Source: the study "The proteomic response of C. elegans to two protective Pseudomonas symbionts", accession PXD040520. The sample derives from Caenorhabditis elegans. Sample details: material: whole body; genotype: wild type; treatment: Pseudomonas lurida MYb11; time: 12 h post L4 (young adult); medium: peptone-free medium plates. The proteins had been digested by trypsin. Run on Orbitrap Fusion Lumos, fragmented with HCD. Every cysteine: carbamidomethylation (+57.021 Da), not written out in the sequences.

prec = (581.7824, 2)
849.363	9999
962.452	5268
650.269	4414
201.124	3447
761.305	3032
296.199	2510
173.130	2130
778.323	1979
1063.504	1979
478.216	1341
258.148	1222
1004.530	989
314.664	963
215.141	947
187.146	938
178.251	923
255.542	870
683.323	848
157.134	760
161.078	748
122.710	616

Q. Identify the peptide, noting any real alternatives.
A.
#1 VTIAQGDSDEK (almost certain)

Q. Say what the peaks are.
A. y4+ (478.216); y6+ (650.269); y7+ (778.323); y8+ (849.363); y9+ (962.452); y10+ (1063.504); b2+ (201.124); y2-H2O+ (258.148); y7-NH3+ (761.305); b3-H2O+ (296.199); a2+ (173.130); int. TI-CO (187.146); int. TI (215.141)